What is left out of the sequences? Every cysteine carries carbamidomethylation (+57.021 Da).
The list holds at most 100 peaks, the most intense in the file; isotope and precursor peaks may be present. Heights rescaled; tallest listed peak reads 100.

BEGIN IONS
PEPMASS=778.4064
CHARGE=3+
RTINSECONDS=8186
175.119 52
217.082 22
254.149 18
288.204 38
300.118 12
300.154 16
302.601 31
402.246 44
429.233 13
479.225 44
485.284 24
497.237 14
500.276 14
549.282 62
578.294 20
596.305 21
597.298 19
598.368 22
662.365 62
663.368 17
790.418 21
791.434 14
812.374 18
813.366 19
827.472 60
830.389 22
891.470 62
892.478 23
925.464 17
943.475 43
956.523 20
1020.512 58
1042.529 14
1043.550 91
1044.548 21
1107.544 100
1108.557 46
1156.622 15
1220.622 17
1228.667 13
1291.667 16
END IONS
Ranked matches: {"EGINTVSELVALSETQLM(ox)NIR": "99%"}
Formula: C98H169N27O36S
Calculated monoisotopic mass: 2332.1944 Da
Explained intensity: 79%
Bonds covered: 14 of 20
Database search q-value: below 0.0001
Residues the ladder does not order: E1-I3, N4-E8
Fragment matches: 175.119 is y1; 217.082 is int SE; 288.204 is y2; 300.154 is b3; 402.246 is y3; 429.233 is int VSEL; 485.284 is y4-CH4SO; 497.237 is b5-H2O; 549.282 is y4; 596.305 is b6-H2O; 598.368 is y5-CH4SO; 662.365 is y5; 663.368 is y5 isotope; 790.418 is y6; 812.374 is b8-H2O; 813.366 is b8-NH3; 827.472 is y7-CH4SO; 830.389 is b8; 891.470 is y7; 892.478 is y7 isotope; 925.464 is b9-H2O; 943.475 is b9; 1020.512 is y8; 1042.529 is b10; 1043.550 is y9-CH4SO; 1044.548 is y9-CH4SO isotope; 1107.544 is y9; 1220.622 is y10; 1291.667 is y11

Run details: Species of origin: Microbacterium sp. The sample: strain: Viu2A. Proteins were proteolysed with trypsin. Spectra were acquired on Q Exactive HF.